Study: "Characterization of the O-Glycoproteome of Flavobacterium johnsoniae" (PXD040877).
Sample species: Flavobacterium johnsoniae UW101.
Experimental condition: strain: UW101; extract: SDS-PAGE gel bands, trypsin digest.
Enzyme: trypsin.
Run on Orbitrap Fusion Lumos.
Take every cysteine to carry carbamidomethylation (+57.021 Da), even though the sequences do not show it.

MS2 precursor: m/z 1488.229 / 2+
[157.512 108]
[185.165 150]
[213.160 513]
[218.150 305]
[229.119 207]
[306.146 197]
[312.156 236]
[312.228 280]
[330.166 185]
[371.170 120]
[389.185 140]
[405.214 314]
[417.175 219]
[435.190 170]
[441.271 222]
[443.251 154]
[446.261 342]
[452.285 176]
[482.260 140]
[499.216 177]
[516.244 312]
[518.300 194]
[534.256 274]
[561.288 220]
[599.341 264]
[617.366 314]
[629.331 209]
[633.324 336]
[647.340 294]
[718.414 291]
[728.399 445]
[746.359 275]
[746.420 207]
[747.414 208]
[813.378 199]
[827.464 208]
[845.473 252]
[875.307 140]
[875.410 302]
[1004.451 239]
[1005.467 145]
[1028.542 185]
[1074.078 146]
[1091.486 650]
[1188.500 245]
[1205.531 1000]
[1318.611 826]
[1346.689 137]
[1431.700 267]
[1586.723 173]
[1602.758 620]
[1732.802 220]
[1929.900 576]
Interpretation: VLVETGFVSNPTEGNILNSEEGQDDIAK
P(correct): 0.99
Modified residues: none
Formula: C127H203N33O49
Monoisotopic mass: 2974.4407 Da
Intensity explained: 66%
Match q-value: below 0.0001
Neutral mass: 2974.443 Da
Order not shown by the fragments: V1-L2, T5-G6, F7-V8, S9-N10, P11-E13, G14-N15, E21-Q23, D25-I26, A27-K28
Peak labels:
a2 185.165
b2 213.160
y2 218.150
int VE 229.119
int TGF 306.146
int VET-H2O 312.156
b3 312.228
int VET 330.166
int TGFV 405.214
int ETGF 435.190
b4 441.271
int LVET 443.251
y4 446.261
int PTEGN 499.216
y5 561.288
b6 599.341
b7-H2O 728.399
b8-H2O 827.464
b8 845.473
y8 875.410
y9 1004.451
b10-H2O 1028.542
y10 1091.486
y11-NH3 1188.500
y11 1205.531
y12 1318.611
y13 1431.700
y15 1602.758
y18 1929.900